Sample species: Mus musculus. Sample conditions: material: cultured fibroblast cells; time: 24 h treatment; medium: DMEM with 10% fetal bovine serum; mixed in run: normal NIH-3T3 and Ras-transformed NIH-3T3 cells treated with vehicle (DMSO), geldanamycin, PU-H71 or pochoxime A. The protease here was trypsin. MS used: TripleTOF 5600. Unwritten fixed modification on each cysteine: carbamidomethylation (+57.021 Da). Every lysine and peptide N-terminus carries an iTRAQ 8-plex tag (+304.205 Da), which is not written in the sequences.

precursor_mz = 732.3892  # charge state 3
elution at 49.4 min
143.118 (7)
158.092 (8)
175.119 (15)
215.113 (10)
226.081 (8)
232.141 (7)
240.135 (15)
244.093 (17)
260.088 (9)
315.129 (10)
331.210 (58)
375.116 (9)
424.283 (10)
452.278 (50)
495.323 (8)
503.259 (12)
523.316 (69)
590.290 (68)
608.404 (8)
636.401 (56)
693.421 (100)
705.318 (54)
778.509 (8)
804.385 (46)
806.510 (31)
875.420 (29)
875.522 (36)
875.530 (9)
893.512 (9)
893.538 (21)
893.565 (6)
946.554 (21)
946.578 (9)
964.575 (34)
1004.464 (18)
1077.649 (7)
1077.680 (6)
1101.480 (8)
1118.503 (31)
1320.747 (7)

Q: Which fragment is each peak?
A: y(1)-NH3+ = 158.09 | y(1)+ = 175.12 | y(2)-NH3+ = 215.11 | int. NE-H2O = 226.08 | y(2)+ = 232.14 | int. NE = 244.09 | int. DSG = 260.09 | int. NEA = 315.13 | y(3)+ = 331.21 | int. DSGD = 375.12 | a(1)+ = 424.28 | b(1)+ = 452.28 | a(2)+ = 495.32 | y(5)+ = 503.26 | b(2)+ = 523.32 | y(6)+ = 590.29 | a(3)+ = 608.40 | b(3)+ = 636.40 | b(4)+ = 693.42 | y(7)+ = 705.32 | a(5)+ = 778.51 | y(8)+ = 804.39 | b(5)+ = 806.51 | y(9)+ = 875.42 | b(6)-H2O+ = 875.53 | b(6)+ = 893.54 | b(7)-H2O+ = 946.58 | b(7)+ = 964.58 | y(10)+ = 1004.46 | b(8)+ = 1077.65 | y(11)-NH3+ = 1101.48 | y(11)+ = 1118.50 | b(10)+ = 1320.75

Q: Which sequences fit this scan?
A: FALGISAINEAVDSGDVGR, probability 99%

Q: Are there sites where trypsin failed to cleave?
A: None present.

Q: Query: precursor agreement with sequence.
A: Using the theoretical m/z of 732.3918, one obtains an error of -3.6 ppm.

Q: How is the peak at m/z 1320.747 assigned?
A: Ion: b(10)+. m/z: 1320.747. Corresponds to the first 10 residues (FALGISAINE), charge 1+.